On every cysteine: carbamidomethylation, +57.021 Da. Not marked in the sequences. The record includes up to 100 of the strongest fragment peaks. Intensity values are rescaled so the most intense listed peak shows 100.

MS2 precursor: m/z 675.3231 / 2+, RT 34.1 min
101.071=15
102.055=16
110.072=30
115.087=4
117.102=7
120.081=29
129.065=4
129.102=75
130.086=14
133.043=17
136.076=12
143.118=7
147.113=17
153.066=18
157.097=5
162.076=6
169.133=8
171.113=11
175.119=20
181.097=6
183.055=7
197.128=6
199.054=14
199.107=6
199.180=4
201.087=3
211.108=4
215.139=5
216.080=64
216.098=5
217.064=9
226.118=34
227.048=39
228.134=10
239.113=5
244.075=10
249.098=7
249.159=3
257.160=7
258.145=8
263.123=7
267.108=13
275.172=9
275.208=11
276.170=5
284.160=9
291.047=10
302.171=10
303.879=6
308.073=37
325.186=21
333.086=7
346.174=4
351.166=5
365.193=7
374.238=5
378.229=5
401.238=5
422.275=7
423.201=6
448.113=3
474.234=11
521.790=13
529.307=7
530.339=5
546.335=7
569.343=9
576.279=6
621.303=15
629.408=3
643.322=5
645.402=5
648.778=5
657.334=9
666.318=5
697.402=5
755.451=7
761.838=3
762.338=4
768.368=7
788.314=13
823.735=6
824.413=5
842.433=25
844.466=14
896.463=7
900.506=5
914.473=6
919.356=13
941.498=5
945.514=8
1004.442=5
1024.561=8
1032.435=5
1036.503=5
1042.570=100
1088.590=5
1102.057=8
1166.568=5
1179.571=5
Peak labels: y1 (147.11), y2 (275.21), y3 (422.28), y4 (569.34), y5 (697.40), y6 (844.47), y7 (945.51), y8 (1042.57), y8 2+ (521.79), b2 (308.07), y1-H2O (129.10), y1-NH3 (130.09), y8-H2O (1024.56), b2-CH4SO (244.08), a1 (133.04), precursor-CH4SO 2+ (643.32), precursor-H2O 2+ (666.32), int. PTF (346.17), int. FQF (423.20), int. PTFQ (474.23), int. PTFQF (621.30), int. PTFQFF (768.37), imm. Q (101.07), imm. F (120.08)
Assignment: CM[Oxidation]PTFQFFKK (confidence 99%)
Modifications: oxidation on M2; Molecular formula: C63H92N14O15S2; Monoisotopic mass: 1348.6308 Da; Explained intensity: 39%; Backbone bonds with an ion: 8 of 9; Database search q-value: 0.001; Source protein: Thioredoxin (TXN, P10599); Residues: 73-82; Taxon: Homo sapiens; Precursor neutral mass: 1348.632 Da; Residues the ladder does not order: C1-M2

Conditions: Sample origin: Homo sapiens. Conditions of this sample: material: right atrium biopsy; clinical group: mitral valve regurgitation; fraction: 7. Enzymatic digestion was performed using trypsin. The instrument was Q Exactive, and the fragmentation method was HCD.